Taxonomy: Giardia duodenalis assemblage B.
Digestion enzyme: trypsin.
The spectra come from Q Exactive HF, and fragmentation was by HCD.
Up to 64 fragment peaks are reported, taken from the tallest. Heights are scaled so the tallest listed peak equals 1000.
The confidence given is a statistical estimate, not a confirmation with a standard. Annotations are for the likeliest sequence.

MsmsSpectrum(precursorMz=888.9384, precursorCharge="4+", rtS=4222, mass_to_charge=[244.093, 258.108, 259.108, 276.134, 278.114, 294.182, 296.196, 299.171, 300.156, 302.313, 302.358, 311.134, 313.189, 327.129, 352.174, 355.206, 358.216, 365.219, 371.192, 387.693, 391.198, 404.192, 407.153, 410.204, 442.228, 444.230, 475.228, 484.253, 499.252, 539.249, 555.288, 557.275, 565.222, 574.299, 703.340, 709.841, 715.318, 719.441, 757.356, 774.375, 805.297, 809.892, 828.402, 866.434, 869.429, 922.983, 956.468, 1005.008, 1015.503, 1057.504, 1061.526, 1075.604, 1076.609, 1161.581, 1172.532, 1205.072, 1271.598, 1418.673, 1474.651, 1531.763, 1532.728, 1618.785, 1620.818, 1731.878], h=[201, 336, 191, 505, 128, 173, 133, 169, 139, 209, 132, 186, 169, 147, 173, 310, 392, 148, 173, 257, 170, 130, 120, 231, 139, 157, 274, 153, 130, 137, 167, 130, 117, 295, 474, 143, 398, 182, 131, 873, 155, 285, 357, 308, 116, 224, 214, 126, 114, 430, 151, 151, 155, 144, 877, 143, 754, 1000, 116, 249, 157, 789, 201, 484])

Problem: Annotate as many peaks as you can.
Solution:
  355.206 y3
  484.253 y4
  555.288 y5
  715.318 y6
  828.402 y7
  956.468 y8
  1057.504 y9
  1172.532 y10
  1271.598 y11
  1418.673 y12
  709.841 y12++
  1531.763 y13
  1618.785 y14
  809.892 y14++
  1731.878 y15
  866.434 y15++
  922.983 y16++
  1061.526 y18++
  1161.581 y20++
  1205.072 y21++
  276.134 b2
  404.192 b4
  475.228 b5
  574.299 b6
  703.340 b7
  774.375 b8
  1015.503 b10
  259.108 b2-NH3
  557.275 b6-NH3
  757.356 b8-NH3
  244.093 EN internal
  258.108 QE internal
  278.114 NY internal
  299.171 GAAV internal
  300.156 AVE internal
  371.192 LQE internal
  391.198 NYI internal
  407.153 ENY internal
  442.228 EALQ internal

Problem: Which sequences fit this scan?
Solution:
  FQGAAVEALQESAENYIISLFVDTQLC[+57.0215]AEHAK, 0.99

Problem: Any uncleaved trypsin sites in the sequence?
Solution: No.

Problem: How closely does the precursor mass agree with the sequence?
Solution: Calc. m/z 888.9383, error +0.1 ppm.

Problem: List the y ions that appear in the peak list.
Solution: y3, y4, y5, y6, y7, y8, y9, y10, y11, y12, y13, y14, y15, y16, y18, y20 and y21.

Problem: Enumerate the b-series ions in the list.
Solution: b2, b4, b5, b6, b7, b8 and b10.